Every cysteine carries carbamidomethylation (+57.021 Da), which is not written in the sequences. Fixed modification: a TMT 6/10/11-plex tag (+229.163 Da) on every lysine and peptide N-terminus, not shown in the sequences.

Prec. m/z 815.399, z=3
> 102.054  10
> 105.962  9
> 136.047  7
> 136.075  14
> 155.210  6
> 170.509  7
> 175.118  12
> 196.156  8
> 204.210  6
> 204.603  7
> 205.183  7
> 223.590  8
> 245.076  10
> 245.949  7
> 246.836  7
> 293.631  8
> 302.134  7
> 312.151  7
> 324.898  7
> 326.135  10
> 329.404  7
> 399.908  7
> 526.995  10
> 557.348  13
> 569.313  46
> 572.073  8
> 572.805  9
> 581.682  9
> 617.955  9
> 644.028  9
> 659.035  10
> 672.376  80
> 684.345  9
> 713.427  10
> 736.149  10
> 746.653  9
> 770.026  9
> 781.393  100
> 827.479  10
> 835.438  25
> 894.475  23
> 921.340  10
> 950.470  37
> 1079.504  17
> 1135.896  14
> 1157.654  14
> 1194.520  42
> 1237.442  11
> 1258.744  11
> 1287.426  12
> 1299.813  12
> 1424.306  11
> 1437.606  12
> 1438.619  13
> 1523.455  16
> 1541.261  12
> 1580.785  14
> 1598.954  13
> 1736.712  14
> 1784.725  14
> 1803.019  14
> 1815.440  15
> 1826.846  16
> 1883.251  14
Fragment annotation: 175.12 -> y1, 569.31 -> y5, 684.35 -> y6, 781.39 -> y7, 894.48 -> y8, 557.35 -> b3, 672.38 -> b4, 835.44 -> b5, 950.47 -> b6, 1079.50 -> b7, 1437.61 -> b10, 245.08 -> int. DE, 102.05 -> E immonium, 136.08 -> Y immonium, 1438.62 -> b10 isotope
Match: EVVDYDEDENILPDGTVHR
Assignment confidence: confident, 99%
Calculated monoisotopic mass: 2443.1706 Da
Share of listed intensity explained: 44%
Bonds covered: 11 of 18
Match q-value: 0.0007
Protein: Uncharacterized protein (MGAL_10B092265B, A0A8B6EPN5)
Residues: 930-948
Protein's organism: Mytilus galloprovincialis
Residues whose order the peaks leave open: E1-V3, D8-N10, G15-H18

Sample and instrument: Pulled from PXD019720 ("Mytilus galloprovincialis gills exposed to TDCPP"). The sample under study is from Mytilus galloprovincialis. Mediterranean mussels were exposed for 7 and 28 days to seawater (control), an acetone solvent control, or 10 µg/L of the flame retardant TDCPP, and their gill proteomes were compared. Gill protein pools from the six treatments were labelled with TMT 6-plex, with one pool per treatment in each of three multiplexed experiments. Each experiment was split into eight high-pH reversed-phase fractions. The peptides result from digestion with trypsin. The instrument in this experiment was LTQ Orbitrap Elite.